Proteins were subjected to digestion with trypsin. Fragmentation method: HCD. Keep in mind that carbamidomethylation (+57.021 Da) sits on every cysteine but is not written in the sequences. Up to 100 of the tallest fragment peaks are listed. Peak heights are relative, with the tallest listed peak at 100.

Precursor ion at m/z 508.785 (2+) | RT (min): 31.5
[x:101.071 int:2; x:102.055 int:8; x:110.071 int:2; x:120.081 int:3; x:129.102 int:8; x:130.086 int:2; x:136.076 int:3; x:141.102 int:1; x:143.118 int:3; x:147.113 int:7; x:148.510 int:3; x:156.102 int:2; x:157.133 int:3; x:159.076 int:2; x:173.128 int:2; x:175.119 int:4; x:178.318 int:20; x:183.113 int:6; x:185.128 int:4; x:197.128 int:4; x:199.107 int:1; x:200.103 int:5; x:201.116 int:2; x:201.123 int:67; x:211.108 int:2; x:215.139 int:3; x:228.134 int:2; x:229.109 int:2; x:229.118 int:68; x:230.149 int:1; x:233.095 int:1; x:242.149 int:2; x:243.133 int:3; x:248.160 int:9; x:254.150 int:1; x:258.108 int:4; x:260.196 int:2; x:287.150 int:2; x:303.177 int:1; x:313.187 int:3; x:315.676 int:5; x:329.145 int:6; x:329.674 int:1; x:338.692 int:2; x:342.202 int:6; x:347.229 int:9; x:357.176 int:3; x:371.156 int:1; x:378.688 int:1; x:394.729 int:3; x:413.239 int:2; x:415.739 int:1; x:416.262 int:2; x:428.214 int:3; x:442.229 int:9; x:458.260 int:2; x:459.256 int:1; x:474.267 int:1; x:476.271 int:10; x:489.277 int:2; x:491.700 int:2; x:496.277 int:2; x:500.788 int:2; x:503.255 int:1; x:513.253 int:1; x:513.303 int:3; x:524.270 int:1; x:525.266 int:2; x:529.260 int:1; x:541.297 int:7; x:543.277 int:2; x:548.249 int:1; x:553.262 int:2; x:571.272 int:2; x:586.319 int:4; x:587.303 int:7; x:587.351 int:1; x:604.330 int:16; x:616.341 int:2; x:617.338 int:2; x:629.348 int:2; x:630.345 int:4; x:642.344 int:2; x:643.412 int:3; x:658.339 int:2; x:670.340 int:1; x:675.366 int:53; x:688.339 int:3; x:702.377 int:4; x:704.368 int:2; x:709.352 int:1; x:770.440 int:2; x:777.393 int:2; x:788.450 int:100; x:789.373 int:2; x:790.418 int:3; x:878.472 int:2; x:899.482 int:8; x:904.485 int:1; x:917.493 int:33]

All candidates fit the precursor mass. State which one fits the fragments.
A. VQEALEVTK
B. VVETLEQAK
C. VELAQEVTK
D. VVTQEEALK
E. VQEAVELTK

VELAQEVTK, option C.

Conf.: 99%
Peak labels: 101.071: immonium Q, 102.055: immonium E, 129.102: y1-H2O, 130.086: y1-NH3, 147.113: y1, 157.133: int(LA-CO), 185.128: int(LA), 200.103: int(AQ), 201.123: a2, 211.108: b2-H2O, 215.139: int(EL-CO), 229.118: b2, 230.149: y2-H2O, 243.133: int(EL), 248.160: y2, 258.108: int(QE), 313.187: int(LAQ), 329.145: int(AQE), 329.674: y6-NH3 2+, 342.202: b3, 347.229: y3, 357.176: int(QEV), 394.729: y7 2+, 413.239: b4, 428.214: int(AQEV), 442.229: int(ELAQ), 458.260: y4-H2O, 476.271: y4, 513.303: a5, 524.270: b5-NH3, 541.297: b5, 586.319: y5-H2O, 587.303: y5-NH3, 604.330: y5, 642.344: a6, 658.339: y6-NH3, 670.340: b6, 675.366: y6, 770.440: y7-H2O, 788.450: y7, 899.482: y8-H2O, 917.493: y8